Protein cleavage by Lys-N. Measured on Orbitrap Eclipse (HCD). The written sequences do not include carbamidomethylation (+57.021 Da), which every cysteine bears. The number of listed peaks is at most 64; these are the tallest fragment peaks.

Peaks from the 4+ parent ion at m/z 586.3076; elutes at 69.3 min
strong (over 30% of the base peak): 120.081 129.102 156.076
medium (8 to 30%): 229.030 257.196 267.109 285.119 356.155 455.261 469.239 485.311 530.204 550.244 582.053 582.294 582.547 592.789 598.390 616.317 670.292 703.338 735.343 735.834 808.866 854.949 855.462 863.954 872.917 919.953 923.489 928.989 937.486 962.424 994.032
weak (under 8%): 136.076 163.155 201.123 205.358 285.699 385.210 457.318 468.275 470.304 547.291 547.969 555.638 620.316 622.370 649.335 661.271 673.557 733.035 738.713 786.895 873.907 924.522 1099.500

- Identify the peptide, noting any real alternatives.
  - KKDIIKFLQEHGSDSFLAEH (prob. 99%)

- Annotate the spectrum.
  y1: 156.076
y2: 285.119
y3: 356.155
y4: 469.239
y5: 616.317
y6: 703.338
y9: 962.424
y10^2: 550.244
y13^2: 735.343
y14^2: 808.866
y15^2: 872.917
y19^3: 738.713
b2: 257.196
b2^2: 129.102
b4: 485.311
b5: 598.390
b10^2: 622.370
b14^3: 547.291
b15^2: 863.954
b16^2: 937.486
b17^2: 994.032
y2-H2O: 267.109
b4-NH3: 468.275
b15-H2O^2: 854.949
b16-NH3^2: 928.989
precursor-NH3^4: 582.053
imm(F): 120.081

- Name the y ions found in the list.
  y1, y2, y3, y4, y5, y6, y9, y10, y13, y14, y15 and y19.